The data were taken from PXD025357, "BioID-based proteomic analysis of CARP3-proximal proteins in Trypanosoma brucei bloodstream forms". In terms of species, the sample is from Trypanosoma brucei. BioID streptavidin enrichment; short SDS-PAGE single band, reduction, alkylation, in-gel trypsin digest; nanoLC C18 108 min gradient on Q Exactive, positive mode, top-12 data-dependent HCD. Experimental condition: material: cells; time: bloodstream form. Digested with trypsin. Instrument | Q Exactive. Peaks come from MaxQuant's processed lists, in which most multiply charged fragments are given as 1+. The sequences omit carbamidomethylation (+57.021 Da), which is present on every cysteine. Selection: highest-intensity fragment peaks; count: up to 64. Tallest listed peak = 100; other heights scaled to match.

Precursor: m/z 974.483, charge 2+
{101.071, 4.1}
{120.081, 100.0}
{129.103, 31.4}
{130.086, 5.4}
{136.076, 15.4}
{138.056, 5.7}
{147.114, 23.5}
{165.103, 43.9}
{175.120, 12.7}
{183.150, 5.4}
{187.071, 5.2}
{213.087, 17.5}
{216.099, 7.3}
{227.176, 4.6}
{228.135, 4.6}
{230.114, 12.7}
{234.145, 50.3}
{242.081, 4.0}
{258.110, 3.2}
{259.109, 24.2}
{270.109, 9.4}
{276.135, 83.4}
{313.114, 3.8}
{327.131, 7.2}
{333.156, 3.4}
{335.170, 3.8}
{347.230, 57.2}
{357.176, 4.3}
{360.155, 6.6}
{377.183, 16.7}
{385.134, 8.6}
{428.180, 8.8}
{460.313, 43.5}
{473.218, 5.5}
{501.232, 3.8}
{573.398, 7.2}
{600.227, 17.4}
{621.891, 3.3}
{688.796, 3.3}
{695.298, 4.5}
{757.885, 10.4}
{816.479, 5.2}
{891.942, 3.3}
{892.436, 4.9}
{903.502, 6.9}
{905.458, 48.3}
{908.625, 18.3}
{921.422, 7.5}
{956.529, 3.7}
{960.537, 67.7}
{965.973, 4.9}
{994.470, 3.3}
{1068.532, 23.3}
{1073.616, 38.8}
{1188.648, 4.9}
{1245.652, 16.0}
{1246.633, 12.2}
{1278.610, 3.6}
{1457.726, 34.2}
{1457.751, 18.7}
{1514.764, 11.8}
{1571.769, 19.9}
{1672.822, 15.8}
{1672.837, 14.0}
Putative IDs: {"FQTGGPDGDLGSNEILLSK": 0.99}
Calculated mass: 1946.9585 Da
Matched intensity: 66%
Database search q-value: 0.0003
Organism: Trypanosoma brucei
Order not fixed by the main ion series: F1-Q2, P6-G8, G11-S12, N13-E14
Assigned peaks: 147.114 -> y1 +K, 234.145 -> y2 +S, 347.230 -> y3 +L, 460.313 -> y4 +L, 573.398 -> y5 +I, 816.479 -> y7 +NE, 960.537 -> y9 +GS, 1073.616 -> y10 +L, 1188.648 -> y11 +D, 1457.751 -> y14 +PDG, 1514.764 -> y15 +G, 757.885 -> y15++, 1672.837 -> y17 +TG, 276.135 -> b2 +FQ, 377.183 -> b3 +T, 129.103 -> y1-H2O, 130.086 -> y1-NH3, 891.942 -> y18-H2O++, 892.436 -> y18-NH3++, 259.109 -> b2-NH3, 360.155 -> b3-NH3, 473.218 -> b5-H2O, 965.973 -> parent-NH3++, 213.087 -> int PD, 216.099 -> int TGG, 227.176 -> int IL, 230.114 -> int QT, 270.109 -> int GPD, 327.131 -> int GGPD, 357.176 -> int NEI, 385.134 -> int PDGD, 101.071 -> imm. Q, 120.081 -> imm. F